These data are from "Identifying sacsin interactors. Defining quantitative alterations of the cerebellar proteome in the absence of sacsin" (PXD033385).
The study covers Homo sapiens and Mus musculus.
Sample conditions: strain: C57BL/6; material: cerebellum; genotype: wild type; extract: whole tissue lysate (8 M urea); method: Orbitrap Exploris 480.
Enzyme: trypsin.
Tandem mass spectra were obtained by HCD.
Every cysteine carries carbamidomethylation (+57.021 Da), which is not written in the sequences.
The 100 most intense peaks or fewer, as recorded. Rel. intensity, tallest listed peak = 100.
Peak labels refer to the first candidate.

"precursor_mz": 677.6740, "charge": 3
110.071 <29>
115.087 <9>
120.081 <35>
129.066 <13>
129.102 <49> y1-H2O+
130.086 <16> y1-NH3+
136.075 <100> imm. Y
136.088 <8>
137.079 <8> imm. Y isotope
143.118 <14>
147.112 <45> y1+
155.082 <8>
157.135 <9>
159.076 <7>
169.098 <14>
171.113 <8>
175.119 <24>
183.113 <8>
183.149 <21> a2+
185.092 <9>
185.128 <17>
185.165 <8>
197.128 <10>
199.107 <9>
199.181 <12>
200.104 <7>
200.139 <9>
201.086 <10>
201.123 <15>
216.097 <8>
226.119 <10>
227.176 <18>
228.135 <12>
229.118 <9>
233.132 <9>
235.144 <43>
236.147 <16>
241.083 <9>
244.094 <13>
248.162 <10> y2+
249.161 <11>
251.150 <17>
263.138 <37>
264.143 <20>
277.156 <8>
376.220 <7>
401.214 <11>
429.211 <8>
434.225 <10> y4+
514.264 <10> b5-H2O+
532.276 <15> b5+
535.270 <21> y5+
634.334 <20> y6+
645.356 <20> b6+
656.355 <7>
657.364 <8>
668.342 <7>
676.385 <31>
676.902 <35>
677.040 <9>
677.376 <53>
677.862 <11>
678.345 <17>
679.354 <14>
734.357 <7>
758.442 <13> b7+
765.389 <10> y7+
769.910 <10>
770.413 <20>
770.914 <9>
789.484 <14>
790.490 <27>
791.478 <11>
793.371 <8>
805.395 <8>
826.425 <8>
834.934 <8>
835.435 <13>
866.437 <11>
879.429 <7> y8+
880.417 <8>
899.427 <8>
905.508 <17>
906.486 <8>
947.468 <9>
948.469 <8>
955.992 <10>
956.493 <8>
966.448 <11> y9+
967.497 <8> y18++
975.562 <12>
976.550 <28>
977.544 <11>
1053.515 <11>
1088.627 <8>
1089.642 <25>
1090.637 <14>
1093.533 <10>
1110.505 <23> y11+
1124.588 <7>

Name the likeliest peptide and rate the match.
1. PLGTYILYGSSNMVTGETK (confidence 0.99)

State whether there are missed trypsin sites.
No, none.

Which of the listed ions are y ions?
y1, y2, y4, y5, y6, y7, y8, y9, y11 and y18.

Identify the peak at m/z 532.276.
The m/z 532.276 peak is b5+, meaning the first 5 residues (PLGTY), charge 1+.

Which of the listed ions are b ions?
b5, b6 and b7.